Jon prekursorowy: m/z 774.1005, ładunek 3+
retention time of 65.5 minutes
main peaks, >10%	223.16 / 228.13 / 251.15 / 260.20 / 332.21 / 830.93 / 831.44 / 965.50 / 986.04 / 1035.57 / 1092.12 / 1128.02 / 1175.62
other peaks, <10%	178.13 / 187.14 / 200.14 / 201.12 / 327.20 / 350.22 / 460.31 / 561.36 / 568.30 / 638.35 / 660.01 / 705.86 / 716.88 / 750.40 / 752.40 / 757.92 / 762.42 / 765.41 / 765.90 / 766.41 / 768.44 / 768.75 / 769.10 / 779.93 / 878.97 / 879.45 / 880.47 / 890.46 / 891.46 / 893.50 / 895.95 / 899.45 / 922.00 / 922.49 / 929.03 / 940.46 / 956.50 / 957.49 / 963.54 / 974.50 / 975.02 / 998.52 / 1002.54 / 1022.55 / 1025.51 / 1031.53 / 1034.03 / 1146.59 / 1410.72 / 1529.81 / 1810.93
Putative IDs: {"HIVNANLPRTGAGMVEVTSLLK": 0.99}
Formula: C101H174N30O30S
Calculated monoisotopic mass: 2319.2733 Da
Precursor mass error: +2.7 ppm
Intensity explained: 70%
Backbone bonds with an ion: 13 of 21
Source protein: Zinc finger protein 644 (ZNF644, Q9H582)
Position in protein: 1287-1308
Precursor neutral mass: 2319.280 Da
Residues whose order the peaks leave open: N6-L7, P8-M14, L21-K22
Peak assignments:
y3++ 187.14
int(NL-CO) 200.14
int(VT) 201.12
a2 223.16
int(NL) 228.13
b2 251.15
y2 260.20
int(IVN) 327.20
b3-H2O 332.21
b3 350.22
y4 460.31
y5 561.36
b14++ 716.88
b7 762.42
b15++ 766.41
precursor-NH3+++ 768.44
y15++ 779.93
b16++ 830.93
b16++ M+1 831.44
b17++ 880.47
y17++ 893.50
b18-H2O++ 922.00
b18-NH3++ 922.49
y18++ 929.03
b19-H2O++ 965.50
b19++ 974.50
y19++ 986.04
y9-NH3 1002.54
b20-NH3++ 1022.55
y20++ 1035.57
y21++ 1092.12

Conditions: organism=Homo sapiens. Sample conditions: strain: U2OS; treatment: hydroxyurea; time: 24 h; extract: His10-SUMO-2 conjugate purification (denaturing). Proteolysis was carried out with trypsin. Fragment ions were generated by HCD.